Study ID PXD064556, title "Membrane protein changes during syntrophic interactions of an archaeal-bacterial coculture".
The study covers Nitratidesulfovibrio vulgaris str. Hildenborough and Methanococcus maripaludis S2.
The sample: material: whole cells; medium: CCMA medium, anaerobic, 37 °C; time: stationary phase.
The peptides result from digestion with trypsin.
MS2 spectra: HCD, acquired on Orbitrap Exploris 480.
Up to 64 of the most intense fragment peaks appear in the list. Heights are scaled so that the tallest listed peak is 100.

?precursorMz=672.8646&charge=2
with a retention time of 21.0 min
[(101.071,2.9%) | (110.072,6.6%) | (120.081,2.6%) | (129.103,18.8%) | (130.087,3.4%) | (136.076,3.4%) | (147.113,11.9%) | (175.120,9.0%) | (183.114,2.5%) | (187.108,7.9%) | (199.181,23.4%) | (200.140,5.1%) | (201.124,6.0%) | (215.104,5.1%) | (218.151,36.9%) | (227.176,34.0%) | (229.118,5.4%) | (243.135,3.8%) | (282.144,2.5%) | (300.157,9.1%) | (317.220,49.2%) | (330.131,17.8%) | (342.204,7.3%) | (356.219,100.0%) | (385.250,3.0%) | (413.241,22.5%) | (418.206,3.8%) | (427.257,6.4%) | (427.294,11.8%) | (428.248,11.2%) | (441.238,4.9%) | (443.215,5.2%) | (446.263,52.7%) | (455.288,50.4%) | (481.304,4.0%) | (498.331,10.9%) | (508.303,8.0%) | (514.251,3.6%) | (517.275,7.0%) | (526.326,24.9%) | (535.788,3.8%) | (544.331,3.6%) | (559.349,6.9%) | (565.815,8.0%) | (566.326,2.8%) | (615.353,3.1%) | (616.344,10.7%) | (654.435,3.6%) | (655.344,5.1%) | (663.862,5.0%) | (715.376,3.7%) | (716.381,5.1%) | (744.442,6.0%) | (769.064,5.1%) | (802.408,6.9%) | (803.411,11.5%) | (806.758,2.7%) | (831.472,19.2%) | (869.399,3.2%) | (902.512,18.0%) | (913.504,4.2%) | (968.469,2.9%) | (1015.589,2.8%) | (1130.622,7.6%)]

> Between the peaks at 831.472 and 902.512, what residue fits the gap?
The separation is 71.040, consistent with alanine (A) at residue mass 71.037.

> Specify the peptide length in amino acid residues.
Number of residues: 13.

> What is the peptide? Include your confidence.
DVDLASKVVAGDR [confident]

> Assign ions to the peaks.
  831.47 y8
  902.51 y9
  330.13 b3
  616.34 y6
  300.16 DLA internal
  175.12 y1
  565.82 y11++
  508.30 y10++
  187.11 a2
  1130.62 y11
  517.28 y5
  744.44 y7
  443.22 b4
  215.10 b2
  663.86 p-H2O++
  418.21 y4
  514.25 b5
  615.35 y12++
  1015.59 y10

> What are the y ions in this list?
y1, y4, y5, y6, y7, y8, y9, y10, y11 and y12.

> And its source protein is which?
Phosphate-specific transport system accessory protein PhoU (phoU, Q72D45, Nitratidesulfovibrio vulgaris), residues 38 to 50.

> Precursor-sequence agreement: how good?
theoretical_mz=672.8595; error=+7.5 ppm.

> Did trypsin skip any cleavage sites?
Count: 1. Location: after K7.